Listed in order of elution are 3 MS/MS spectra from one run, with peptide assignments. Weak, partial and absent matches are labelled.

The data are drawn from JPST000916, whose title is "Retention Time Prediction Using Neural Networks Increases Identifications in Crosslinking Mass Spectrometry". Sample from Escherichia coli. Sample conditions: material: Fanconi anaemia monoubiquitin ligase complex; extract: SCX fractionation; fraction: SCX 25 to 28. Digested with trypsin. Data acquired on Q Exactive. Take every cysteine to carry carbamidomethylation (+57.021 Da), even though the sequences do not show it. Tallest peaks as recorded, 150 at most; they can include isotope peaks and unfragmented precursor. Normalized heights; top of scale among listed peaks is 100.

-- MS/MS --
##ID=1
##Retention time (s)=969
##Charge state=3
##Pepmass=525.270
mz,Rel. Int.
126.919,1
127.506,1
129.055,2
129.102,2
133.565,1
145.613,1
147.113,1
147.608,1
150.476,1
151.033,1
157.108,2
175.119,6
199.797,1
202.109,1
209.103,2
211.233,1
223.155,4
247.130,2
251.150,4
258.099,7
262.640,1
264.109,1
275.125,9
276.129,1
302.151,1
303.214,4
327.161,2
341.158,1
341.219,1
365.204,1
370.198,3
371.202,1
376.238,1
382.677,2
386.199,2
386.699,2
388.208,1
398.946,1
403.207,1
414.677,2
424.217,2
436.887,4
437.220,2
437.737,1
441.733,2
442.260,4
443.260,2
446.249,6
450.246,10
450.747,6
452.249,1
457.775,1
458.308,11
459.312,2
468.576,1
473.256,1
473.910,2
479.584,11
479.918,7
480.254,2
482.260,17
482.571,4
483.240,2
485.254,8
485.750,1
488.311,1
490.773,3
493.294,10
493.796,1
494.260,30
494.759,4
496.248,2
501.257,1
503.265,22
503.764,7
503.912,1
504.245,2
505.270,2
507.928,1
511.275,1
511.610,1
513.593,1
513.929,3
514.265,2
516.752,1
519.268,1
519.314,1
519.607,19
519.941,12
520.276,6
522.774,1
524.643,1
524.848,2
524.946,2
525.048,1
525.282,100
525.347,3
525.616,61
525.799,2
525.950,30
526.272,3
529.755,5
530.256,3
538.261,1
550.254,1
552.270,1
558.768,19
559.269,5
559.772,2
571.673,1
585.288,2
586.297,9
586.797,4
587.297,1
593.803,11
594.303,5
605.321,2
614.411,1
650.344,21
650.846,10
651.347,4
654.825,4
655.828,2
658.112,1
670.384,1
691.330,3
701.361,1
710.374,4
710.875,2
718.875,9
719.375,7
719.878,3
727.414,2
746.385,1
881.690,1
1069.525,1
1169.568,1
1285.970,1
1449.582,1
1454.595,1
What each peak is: 147.113 y_1, 303.214 y_2, 450.246 y_7++, 593.803 y_10++, 650.344 y_11++, 718.875 y_12++, 479.584 y_12+++, 275.125 b_2, 388.208 b_3, 129.102 y_1-H2O, 441.733 y_7-NH3++, 1169.568 y_10-NH3, 585.288 y_10-NH3++, 370.198 b_3-H2O, 247.130 a_2, 519.268 p-H2O+++, 276.129 b_2 iso1, 371.202 b_3-H2O iso1, 450.747 y_7++ iso1, 479.918 y_12+++ iso1, 480.254 y_12+++ iso2, 594.303 y_10++ iso1, 650.846 y_11++ iso1, 651.347 y_11++ iso2, 719.375 y_12++ iso1, 719.878 y_12++ iso2
Peptide: HHITADGYYRGRK [leaning]

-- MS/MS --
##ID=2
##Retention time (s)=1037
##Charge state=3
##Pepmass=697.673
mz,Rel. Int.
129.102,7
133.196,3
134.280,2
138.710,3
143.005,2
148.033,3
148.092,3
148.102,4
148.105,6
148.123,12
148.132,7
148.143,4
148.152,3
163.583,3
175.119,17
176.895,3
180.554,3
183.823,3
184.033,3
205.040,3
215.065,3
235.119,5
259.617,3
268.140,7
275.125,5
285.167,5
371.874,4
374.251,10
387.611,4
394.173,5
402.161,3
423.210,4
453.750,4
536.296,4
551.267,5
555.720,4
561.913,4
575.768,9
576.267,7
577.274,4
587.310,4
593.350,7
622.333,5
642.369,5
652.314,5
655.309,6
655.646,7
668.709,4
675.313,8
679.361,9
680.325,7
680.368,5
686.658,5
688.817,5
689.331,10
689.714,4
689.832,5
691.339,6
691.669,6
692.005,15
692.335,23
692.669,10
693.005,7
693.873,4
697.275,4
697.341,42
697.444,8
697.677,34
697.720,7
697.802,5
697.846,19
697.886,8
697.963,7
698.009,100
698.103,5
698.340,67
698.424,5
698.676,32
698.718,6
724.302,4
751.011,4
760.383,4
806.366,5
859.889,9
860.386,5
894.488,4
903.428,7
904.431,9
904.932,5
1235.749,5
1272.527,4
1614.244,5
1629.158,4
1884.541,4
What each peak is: none
Peptide: unidentified

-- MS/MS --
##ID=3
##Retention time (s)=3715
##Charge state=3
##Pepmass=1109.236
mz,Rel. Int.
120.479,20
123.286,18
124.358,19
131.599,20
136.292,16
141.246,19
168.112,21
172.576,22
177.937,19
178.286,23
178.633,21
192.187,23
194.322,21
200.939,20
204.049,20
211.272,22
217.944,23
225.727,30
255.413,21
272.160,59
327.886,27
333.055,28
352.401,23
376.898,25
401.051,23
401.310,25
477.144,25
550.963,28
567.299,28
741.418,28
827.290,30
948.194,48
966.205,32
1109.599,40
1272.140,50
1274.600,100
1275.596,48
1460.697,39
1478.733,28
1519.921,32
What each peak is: 1274.600 y_11, 1460.697 y_13, 272.160 b_3, 1275.596 y_11 iso1
Peptide: SALVENGIATVQAGAGVVLDSVPQSEADETRNK [tentative]